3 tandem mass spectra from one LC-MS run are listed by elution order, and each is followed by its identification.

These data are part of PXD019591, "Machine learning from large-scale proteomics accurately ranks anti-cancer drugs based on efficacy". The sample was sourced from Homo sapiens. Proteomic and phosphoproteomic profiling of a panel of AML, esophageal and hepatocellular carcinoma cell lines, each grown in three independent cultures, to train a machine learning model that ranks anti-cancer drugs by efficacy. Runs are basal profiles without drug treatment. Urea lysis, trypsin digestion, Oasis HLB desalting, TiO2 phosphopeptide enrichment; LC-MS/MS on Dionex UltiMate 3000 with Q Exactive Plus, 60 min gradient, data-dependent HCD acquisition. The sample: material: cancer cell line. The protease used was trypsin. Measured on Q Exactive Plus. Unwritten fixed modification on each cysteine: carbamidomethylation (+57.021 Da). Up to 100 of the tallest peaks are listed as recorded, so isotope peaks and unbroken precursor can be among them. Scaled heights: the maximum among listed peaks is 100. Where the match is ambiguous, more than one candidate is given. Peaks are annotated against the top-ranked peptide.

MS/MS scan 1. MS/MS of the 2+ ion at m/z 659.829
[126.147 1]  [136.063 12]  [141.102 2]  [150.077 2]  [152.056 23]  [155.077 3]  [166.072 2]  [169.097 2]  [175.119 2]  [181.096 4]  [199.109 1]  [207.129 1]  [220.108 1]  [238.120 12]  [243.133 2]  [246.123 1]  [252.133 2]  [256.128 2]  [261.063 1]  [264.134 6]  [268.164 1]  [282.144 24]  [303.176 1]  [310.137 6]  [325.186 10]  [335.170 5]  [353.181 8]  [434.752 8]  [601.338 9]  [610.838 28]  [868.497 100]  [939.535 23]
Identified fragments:
m/z 141.102: AP-CO internal
m/z 169.097: AP internal
m/z 175.119: y1
m/z 181.096: b2-H3PO4
m/z 199.109: PT internal
m/z 261.063: b2-H2O
m/z 268.164: PAV internal
m/z 282.144: b3-H3PO4
m/z 303.176: y3
m/z 353.181: b4-H3PO4
m/z 434.752: y9^2+
m/z 601.338: y6
m/z 610.838: precursor-H3PO4^2+
m/z 868.497: y9
m/z 939.535: y10
Sequence: T[Phospho]PTAPAVNLAGAR (confidence 85%); TPT[Phospho]APAVNLAGAR (confidence 10%)

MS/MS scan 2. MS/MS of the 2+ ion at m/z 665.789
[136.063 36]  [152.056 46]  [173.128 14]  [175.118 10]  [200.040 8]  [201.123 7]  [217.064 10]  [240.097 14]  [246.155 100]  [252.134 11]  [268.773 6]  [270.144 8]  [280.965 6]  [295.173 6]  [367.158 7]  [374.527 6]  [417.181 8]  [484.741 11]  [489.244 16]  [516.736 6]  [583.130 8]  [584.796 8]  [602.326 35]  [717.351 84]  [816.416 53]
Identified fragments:
m/z 173.128: a2
m/z 175.118: y1
m/z 201.123: b2
m/z 246.155: y2
m/z 270.144: b3-H3PO4
m/z 417.181: b4-H3PO4
m/z 489.244: y4
m/z 516.736: y9-H3PO4^2+
m/z 602.326: y5
m/z 717.351: y6
m/z 816.416: y7
Sequence: SLS[Phospho]M[Oxidation]VDLQDAR (confidence 95%)

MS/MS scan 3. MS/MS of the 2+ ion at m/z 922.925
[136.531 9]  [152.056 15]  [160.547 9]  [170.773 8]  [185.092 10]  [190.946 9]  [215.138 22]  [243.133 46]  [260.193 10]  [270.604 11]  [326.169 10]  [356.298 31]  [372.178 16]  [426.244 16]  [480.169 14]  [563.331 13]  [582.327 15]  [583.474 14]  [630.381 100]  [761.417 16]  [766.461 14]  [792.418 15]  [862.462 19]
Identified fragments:
m/z 185.092: PS internal
m/z 215.138: a2
m/z 243.133: b2
m/z 260.193: y2
m/z 372.178: b3
m/z 630.381: y6
m/z 761.417: y7
m/z 862.462: y8
Sequence: LEEAMS[Phospho]ELTMPSSVLK (confidence 90%)